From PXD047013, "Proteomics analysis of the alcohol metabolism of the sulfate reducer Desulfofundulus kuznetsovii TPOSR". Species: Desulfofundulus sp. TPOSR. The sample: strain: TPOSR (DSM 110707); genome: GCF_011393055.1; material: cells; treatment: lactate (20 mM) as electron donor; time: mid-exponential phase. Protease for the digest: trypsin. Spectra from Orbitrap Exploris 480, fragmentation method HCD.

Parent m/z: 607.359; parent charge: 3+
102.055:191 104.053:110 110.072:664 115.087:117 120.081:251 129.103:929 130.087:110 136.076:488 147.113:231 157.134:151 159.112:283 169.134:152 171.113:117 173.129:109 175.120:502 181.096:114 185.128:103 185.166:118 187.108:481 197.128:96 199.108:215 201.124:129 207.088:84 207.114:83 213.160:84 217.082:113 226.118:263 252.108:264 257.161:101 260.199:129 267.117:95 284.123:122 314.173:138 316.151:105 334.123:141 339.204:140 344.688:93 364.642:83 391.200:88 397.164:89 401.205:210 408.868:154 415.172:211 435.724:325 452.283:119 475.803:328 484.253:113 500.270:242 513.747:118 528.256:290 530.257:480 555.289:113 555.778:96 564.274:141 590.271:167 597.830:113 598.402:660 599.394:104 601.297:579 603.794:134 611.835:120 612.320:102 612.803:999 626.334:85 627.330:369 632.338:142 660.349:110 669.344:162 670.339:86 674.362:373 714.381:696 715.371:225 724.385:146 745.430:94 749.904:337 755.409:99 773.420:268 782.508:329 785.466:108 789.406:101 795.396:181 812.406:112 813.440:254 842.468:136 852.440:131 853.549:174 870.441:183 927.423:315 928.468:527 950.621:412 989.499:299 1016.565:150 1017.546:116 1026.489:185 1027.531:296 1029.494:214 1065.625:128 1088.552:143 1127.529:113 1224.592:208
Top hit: HNYLVKDPAALPQIIK
Certainty: 90%
Chemical formula: C85H138N22O22
Calculated monoisotopic mass: 1819.0356 Da
Intensity explained: 36%
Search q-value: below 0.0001
Protein match: Acetolactate synthase (SAMN02745219_01101, A0A1M6E5D1)
Location: 126-141
Observed mass: 1819.055 Da
Order taken from the database: H1-N2
Marked peaks: 147.11 (y1 +K); 260.20 (y2 +I); 598.40 (y5 +PQI); 782.51 (y7 +AL); 853.55 (y8 +A); 950.62 (y9 +P); 475.80 (y9(2+)); 1065.63 (y10 +D); 252.11 (b2 +HN); 415.17 (b3 +Y); 528.26 (b4 +L); 627.33 (b5 +V); 755.41 (b6 +K); 870.44 (b7 +D); 435.72 (b7(2+)); 484.25 (b8(2+) +P); 555.29 (b10(2+) +AA); 611.84 (b11(2+) +L); 660.35 (b12(2+) +P); 724.39 (b13(2+) +Q); 129.10 (y1-H2O); 130.09 (y1-NH3); 397.16 (b3-H2O); 852.44 (b7-H2O); 715.37 (b13-H2O(2+)); 284.12 (DPA internal); 339.20 (LPQ internal); 391.20 (NYL internal); 452.28 (LPQI internal); 110.07 (immonium H); 136.08 (immonium Y)